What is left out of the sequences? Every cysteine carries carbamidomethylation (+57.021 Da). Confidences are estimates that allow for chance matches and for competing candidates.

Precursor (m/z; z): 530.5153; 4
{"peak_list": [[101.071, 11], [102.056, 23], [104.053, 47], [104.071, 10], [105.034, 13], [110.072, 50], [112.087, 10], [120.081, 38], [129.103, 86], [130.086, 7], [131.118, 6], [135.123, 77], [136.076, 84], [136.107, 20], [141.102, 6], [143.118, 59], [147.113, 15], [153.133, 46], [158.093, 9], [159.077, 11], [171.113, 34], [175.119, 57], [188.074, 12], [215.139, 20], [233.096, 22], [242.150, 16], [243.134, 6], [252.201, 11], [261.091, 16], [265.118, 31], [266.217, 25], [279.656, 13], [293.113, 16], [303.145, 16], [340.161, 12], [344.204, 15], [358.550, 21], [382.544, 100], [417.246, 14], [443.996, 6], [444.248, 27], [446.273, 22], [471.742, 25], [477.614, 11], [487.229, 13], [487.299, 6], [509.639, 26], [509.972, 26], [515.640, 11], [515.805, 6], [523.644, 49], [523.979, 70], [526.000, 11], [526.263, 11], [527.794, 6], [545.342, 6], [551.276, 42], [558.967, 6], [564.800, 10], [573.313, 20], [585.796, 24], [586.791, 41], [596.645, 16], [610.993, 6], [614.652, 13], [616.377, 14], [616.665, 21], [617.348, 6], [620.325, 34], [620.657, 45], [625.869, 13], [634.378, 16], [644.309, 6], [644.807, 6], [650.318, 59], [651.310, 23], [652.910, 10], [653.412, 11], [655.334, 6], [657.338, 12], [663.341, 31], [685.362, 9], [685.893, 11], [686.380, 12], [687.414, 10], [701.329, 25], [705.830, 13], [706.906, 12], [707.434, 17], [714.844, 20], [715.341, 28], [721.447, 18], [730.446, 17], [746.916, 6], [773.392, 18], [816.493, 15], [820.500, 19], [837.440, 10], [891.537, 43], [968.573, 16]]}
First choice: MEANKENREAQMAAKLER
Probability: 0.99
Modifications: none
Calculated monoisotopic mass: 2118.0310 Da
Precursor mass error: +0.5 ppm
Intensity explained: 19%
Protein's organism: Homo sapiens
Order not fixed by the main ion series: E6-R8, E9-M12, L16-E17
Peak assignments: 175.119 -> y1 +R | 417.246 -> y3 +LE | 545.342 -> y4 +K | 616.377 -> y5 +A | 687.414 -> y6 +A | 773.392 -> y13²⁺ | 837.440 -> y14²⁺ +K | 596.645 -> y15³⁺ +N | 620.325 -> y16³⁺ +A | 663.341 -> y17³⁺ +E | 261.091 -> b2 +ME | 487.229 -> b8²⁺ | 158.093 -> y1-NH3 | 564.800 -> y10-H2O²⁺ | 233.096 -> a2 | 526.263 -> prec-NH3⁴⁺ | 101.071 -> Imm-Q | 102.056 -> Imm-E | 104.053 -> Imm-M | 112.087 -> Imm-R-NH3 | 620.657 -> y16³⁺ isotope

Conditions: The sample originates from Homo sapiens. Q-Exactive Plus LC-MS/MS proteomics of cell lysate; S1-S4 are fractions or sample sets, with 'Neg' and 'Pos' probably denoting set labels. The proteins underwent trypsin digestion. Note that fragmentation was by HCD.